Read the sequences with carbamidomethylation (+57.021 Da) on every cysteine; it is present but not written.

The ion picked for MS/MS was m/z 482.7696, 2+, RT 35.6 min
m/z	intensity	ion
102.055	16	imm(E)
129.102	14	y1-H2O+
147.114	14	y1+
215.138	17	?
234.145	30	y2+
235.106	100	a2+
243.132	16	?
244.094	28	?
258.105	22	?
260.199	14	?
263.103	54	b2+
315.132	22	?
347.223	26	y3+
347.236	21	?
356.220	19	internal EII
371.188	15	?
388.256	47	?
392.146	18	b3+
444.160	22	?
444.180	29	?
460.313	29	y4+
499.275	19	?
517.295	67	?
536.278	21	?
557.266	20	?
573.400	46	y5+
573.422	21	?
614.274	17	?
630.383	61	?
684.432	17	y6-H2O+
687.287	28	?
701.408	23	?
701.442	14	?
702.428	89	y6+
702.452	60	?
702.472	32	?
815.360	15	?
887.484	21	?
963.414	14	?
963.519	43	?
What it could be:
  DFEIILSK (prob. 0.99)
Chemical formula: C45H73N9O14; Precursor mass error: -3.2 ppm; Matched intensity: 39%; Bonds covered: 6 of 7; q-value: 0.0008; Precursor neutral mass: 963.525 Da; Residues the ladder does not order: D1-F2

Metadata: The sample is from Schistosoma haematobium. Experimental condition: strain: Egyptian strain. Digest: trypsin. Which instrument? TripleTOF 5600.